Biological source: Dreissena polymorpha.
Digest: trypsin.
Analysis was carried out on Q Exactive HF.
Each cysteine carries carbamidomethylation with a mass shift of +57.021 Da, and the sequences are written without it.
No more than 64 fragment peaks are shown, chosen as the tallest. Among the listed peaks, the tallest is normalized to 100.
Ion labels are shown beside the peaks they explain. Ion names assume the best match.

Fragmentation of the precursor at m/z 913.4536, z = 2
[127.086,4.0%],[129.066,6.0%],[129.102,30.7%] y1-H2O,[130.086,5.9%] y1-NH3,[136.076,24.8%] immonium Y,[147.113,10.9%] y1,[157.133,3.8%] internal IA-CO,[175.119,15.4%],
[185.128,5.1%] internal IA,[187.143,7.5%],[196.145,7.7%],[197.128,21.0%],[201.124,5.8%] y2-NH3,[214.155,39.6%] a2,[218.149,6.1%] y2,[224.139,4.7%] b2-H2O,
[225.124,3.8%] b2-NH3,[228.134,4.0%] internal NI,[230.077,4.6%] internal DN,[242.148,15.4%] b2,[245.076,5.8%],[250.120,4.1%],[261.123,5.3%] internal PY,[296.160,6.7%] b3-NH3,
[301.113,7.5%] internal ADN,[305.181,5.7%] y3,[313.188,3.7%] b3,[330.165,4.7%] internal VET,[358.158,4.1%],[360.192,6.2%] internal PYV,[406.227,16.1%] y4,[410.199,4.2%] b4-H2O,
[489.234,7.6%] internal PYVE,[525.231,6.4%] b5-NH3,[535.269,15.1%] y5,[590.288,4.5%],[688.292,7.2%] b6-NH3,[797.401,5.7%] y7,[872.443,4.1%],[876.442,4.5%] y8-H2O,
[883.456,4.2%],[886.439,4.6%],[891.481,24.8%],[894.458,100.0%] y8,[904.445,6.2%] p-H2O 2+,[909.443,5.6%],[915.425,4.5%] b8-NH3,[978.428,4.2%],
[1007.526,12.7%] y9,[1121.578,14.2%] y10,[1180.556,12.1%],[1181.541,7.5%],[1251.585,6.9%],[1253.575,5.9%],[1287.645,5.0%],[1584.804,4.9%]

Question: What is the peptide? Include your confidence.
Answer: QIADNYNIPYVETSAK
Chance of being right: 99%